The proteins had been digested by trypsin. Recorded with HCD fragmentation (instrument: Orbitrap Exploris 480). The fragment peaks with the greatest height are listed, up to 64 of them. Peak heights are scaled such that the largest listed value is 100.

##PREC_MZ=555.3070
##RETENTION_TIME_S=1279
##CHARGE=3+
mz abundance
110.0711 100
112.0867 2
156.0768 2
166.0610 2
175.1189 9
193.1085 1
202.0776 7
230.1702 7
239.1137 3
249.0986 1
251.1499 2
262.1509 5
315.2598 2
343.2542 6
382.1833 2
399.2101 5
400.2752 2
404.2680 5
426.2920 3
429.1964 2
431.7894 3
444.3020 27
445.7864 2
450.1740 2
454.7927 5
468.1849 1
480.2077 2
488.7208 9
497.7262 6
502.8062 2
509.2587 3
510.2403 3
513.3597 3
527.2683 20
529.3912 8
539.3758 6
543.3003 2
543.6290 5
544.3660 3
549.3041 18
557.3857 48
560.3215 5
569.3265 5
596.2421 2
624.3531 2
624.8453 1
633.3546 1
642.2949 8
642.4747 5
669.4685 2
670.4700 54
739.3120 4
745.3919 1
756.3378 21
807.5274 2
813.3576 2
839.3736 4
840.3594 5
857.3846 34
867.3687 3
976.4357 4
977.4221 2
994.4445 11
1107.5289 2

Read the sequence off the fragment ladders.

The precursor at m/z 555.3070 with charge 3+ has a neutral mass of 1662.899 Da.

y ions read from the C-terminal end; the starting point is water plus a proton (19.018):
y1 175.1189: +156.1011 = R
y2 262.1509: +87.0320 = S
y3 399.2101: +137.0592 = H
y4 527.2683: +128.0582 = Q
y5 642.2949: +115.0266 = D
y6 756.3378: +114.0429 = N
y7 857.3846: +101.0468 = T
y8 994.4445: +137.0599 = H
y9 1107.5289: +113.0844 = L/I
Step from the final y ion to the whole peptide (MH+): 556.38 = a stretch that the mass alone does not identify

From the N-terminus, the b series, with one proton (1.007) as its origin:
b1 343.2542: +342.2469 = L/I with the terminal +229.16
b2 444.3020: +101.0478 = T
b3 557.3857: +113.0837 = L/I
b4 670.4700: +113.0843 = L/I
b5 807.5274: +137.0574 = H

Matched peptide: [TMT6plex]-LTILHTNDQHSR. Calculated mass: 1662.900 Da. The mass differences alone cannot distinguish L from I.

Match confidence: 0.99
Assigned peaks: 110.0711 (H immonium); 112.0867 (R-NH3 immonium); 175.1189 (y1); 230.1702 (intact tag); 239.1137 (internal-HT); 251.1499 (internal-LH); 262.1509 (y2); 315.2598 (a1); 343.2542 (b1); 382.1833 (y3-NH3); 399.2101 (y3); 404.2680 (b5++); 426.2920 (b2-H2O); 429.1964 (y7++); 444.3020 (b2); 445.7864 (b6-H2O++); 454.7927 (b6++); 468.1849 (internal-HTND); 488.7208 (y8-H2O++); 497.7262 (y8++); 502.8062 (b7-H2O++); 509.2587 (y4-H2O); 510.2403 (y4-NH3); 527.2683 (y4); 529.3912 (a3); 539.3758 (b3-H2O); 549.3041 (precursor-H2O+++); 557.3857 (b3); 560.3215 (b8-H2O++); 569.3265 (b8++); 624.3531 (b9-H2O++); 624.8453 (b9-NH3++); 633.3546 (b9++); 642.2949 (y5); 642.4747 (a4); 670.4700 (b4); 739.3120 (y6-NH3); 756.3378 (y6); 807.5274 (b5); 839.3736 (y7-H2O); 840.3594 (y7-NH3); 857.3846 (y7); 976.4357 (y8-H2O); 977.4221 (y8-NH3); 994.4445 (y8); 1107.5289 (y9)